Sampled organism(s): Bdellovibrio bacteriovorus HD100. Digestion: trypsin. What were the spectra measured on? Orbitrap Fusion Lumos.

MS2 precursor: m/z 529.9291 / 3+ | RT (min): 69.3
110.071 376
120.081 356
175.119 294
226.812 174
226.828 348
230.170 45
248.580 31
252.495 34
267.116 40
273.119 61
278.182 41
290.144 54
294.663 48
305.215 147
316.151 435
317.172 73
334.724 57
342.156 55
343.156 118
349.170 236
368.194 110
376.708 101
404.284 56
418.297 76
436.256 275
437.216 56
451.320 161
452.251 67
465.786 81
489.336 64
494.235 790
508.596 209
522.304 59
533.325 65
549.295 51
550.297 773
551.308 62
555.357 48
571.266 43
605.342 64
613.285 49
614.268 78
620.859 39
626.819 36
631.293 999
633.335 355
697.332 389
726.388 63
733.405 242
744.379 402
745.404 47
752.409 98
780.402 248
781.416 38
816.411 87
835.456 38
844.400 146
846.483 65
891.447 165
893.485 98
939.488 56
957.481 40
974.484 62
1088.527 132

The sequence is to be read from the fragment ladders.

Given a precursor m/z of 529.9291 and a charge of 3+, the neutral mass equals 1586.765 Da.

The y series goes from the C-terminus, and its starting value is water plus a proton (19.018):
y1 175.119: +156.101 = R
y2 290.144: +115.025 = D
y3 437.216: +147.072 = F
y4 494.235: +57.019 = G
y5 631.293: +137.058 = H
y6 744.379: +113.086 = L/I
y7 891.447: +147.068 = F
Subtract the last y ion from the whole peptide (MH+): 696.33 = a gap, left open

In the b series, reading runs from the N-terminus and begins at a proton (1.007):
b1 436.256: +435.249 = M with the terminal +304.21
b2 550.297: +114.041 = N
b3 697.332: +147.035 = M(+15.99)
b4 844.400: +147.068 = F
b5 957.481: +113.081 = L/I

Peptide match [TMTpro]-MNM[Oxidation]FLHGFDR; calc. mass 1586.766 Da. Note that the steps do not separate L from I.

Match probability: 99%
Assigned peaks:
ion	m/z
y1	175.119
y2	290.144
y3	437.216
y4	494.235
y5	631.293
y5++	316.151
y6	744.379
y7	891.447
b1	436.256
b2	550.297
b3	697.332
b4	844.400
b5	957.481
y2-NH3	273.119
y5-H2O	613.285
y5-NH3	614.268
y8-CH4SO	974.484
y9-CH4SO	1088.527
b3-CH4SO	633.335
b4-CH4SO	780.402
b5-CH4SO	893.485
a2	522.304
a4	816.411
precursor-CH4SO+++	508.596
int(HGF)	342.156
H immonium	110.071
F immonium	120.081
whole tag	305.215